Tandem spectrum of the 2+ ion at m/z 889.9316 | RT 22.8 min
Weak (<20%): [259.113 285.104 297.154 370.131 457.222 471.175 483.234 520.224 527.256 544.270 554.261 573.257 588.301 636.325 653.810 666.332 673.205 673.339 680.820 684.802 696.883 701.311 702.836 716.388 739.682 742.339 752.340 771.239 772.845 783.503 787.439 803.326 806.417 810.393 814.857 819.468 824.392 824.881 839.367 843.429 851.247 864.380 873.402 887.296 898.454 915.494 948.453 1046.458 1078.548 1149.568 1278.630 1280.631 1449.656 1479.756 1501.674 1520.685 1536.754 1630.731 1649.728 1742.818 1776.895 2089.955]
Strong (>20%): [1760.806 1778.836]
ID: EGGGSLAEYQAKAQEQL - 90%
Modified residues: none
Molecular formula: C75H119N21O29
Theoretical neutral mass: 1777.8483 Da
Explained intensity: 19%
Backbone bonds with an ion: 7 of 16
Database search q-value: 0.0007
Precursor neutral mass: 1777.849 Da
Cleavage: one end was not made by the enzyme
Residues whose order the peaks leave open: E1-L6, A7-E8, A13-Q16
Labelled peaks: b(5)-H2O+ at 370.131; b(7)-H2O+ at 554.261; y(5)+ at 588.301; b(8)+ at 701.311; y(6)+ at 716.388; y(7)+ at 787.439; b(16)++ at 824.392; b(9)+ at 864.380; y(8)-NH3+ at 898.454; y(8)+ at 915.494; b(11)-NH3+ at 1046.458; y(9)+ at 1078.548; y(11)+ at 1278.630; b(15)-H2O+ at 1501.674; b(16)-NH3+ at 1630.731

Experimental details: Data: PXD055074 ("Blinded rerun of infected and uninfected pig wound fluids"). Organism of origin: Sus scrofa domesticus. Experimental condition: material: wound fluid from dressing; time: 24 hours post infection (day 1); extract: endogenous peptides (30 kDa filtrate). The peptides result from digestion with trypsin. Which instrument? timsTOF HT.